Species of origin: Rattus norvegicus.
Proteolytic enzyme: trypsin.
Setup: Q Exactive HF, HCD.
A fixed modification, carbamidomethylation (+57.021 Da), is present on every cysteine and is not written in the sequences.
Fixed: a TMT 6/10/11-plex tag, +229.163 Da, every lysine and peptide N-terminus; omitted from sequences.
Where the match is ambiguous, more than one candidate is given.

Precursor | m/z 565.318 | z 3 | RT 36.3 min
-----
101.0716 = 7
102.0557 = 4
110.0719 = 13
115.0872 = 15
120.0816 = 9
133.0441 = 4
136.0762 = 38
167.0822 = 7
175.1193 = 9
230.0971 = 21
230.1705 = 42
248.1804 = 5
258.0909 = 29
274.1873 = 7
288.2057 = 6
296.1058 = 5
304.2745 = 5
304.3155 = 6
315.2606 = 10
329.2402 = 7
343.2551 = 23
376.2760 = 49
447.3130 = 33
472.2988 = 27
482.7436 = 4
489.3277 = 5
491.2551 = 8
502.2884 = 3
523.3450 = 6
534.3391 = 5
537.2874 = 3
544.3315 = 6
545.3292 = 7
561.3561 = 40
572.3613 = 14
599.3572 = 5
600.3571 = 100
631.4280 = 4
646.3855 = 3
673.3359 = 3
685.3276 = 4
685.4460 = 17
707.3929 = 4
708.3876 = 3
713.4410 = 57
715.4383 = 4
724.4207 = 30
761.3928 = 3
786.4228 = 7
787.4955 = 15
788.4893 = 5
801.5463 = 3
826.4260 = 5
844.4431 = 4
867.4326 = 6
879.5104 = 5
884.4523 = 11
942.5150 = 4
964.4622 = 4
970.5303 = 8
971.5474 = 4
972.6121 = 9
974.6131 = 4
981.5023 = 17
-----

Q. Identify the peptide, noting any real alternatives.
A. IEQIPCYNAK
Confidence in the match: 99%

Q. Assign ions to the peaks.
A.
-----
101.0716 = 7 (imm. Q)
102.0557 = 4 (imm. E)
110.0719 = 13 (none)
115.0872 = 15 (none)
120.0816 = 9 (none)
133.0441 = 4 (imm. C(cam))
136.0762 = 38 (imm. Y)
167.0822 = 7 (none)
175.1193 = 9 (none)
230.0971 = 21 (int(PC-CO))
230.1705 = 42 (tag ion)
248.1804 = 5 (none)
258.0909 = 29 (int(PC))
274.1873 = 7 (none)
288.2057 = 6 (none)
296.1058 = 5 (none)
304.2745 = 5 (none)
304.3155 = 6 (none)
315.2606 = 10 (a1)
329.2402 = 7 (none)
343.2551 = 23 (b1)
376.2760 = 49 (y1)
447.3130 = 33 (y2)
472.2988 = 27 (b2)
482.7436 = 4 (y6-NH3++)
489.3277 = 5 (none)
491.2551 = 8 (y6++)
502.2884 = 3 (none)
523.3450 = 6 (none)
534.3391 = 5 (none)
537.2874 = 3 (none)
544.3315 = 6 (y3-NH3)
545.3292 = 7 (none)
561.3561 = 40 (y3)
572.3613 = 14 (a3)
599.3572 = 5 (none)
600.3571 = 100 (b3)
631.4280 = 4 (none)
646.3855 = 3 (none)
673.3359 = 3 (none)
685.3276 = 4 (none)
685.4460 = 17 (a4)
707.3929 = 4 (y4-NH3)
708.3876 = 3 (none)
713.4410 = 57 (b4)
715.4383 = 4 (none)
724.4207 = 30 (y4)
761.3928 = 3 (none)
786.4228 = 7 (none)
787.4955 = 15 (none)
788.4893 = 5 (none)
801.5463 = 3 (none)
826.4260 = 5 (none)
844.4431 = 4 (none)
867.4326 = 6 (y5-NH3)
879.5104 = 5 (none)
884.4523 = 11 (y5)
942.5150 = 4 (none)
964.4622 = 4 (none)
970.5303 = 8 (b6)
971.5474 = 4 (none)
972.6121 = 9 (none)
974.6131 = 4 (none)
981.5023 = 17 (y6)
-----